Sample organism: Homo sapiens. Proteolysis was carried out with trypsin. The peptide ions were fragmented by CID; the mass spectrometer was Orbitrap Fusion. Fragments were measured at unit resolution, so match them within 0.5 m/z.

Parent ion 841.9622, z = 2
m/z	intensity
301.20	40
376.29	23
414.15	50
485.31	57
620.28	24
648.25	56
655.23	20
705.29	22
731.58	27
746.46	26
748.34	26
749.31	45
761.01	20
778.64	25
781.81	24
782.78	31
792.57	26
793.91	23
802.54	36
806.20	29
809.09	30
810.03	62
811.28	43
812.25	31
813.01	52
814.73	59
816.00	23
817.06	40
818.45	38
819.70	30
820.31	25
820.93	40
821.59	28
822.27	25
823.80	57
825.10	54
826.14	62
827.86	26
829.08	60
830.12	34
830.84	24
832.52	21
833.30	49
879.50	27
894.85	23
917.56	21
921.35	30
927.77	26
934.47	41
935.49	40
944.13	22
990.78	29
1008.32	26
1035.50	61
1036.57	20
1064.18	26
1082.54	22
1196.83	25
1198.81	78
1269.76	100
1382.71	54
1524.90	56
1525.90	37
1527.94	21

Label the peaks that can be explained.
748.34: y6; 934.47: y7 +W; 1035.50: y8 +T; 1269.76: y10 +AY; 1382.71: y11 +I; 301.20: b1 +(+229.16)-A; 414.15: b2 +I; 485.31: b3 +A; 648.25: b4 +Y; 749.31: b5 +T; 1082.54: b7 +WF; 917.56: b6-H2O; 833.30: prec-H2O 2+; 1036.57: y8 isotope

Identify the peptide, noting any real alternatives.
1. (+229.16)-AIAYTWFNLQAR (99%)